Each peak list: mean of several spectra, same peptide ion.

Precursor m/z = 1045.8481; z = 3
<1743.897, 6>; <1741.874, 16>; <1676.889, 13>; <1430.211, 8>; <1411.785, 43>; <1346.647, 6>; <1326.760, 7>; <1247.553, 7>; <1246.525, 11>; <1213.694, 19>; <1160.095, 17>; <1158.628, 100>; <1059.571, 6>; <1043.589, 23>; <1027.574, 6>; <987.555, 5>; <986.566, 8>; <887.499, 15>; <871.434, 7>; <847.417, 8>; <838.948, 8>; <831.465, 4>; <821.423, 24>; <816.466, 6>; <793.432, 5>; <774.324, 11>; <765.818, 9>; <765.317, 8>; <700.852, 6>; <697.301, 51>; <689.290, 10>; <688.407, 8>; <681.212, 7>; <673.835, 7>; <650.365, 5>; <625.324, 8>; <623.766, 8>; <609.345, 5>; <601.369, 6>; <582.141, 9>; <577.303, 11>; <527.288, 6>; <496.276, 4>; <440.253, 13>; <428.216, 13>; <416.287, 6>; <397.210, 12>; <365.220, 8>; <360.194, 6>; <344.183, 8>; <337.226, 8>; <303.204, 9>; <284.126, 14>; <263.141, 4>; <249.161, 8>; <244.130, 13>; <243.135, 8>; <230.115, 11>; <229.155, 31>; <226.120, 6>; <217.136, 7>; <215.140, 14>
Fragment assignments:
1043.59  y11
1213.69  y13
887.50  y9
1246.53  b13
303.20  y3
688.41  y7
986.57  y10
816.47  y8
601.37  y6
416.29  y4
987.56  y10 isotope
Call: GQGLESDQSDSAAMTSMLIGLGVAQSGQIVGK
Confidence in the match: 90%
Close rivals: n/a
Molecular formula: C129H219N37O49S2
Backbone bonds with an ion: 10 of 31
Protein match: Translocation and assembly module subunit TamB (tamB, P39321)
Position in protein: 1150-1181
Stretches of unproven order: G1-A13, M14-I19, G20-L21, G27-Q28, V30-K32

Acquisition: Organism(s): Escherichia coli. Fragmentation mode: HCD.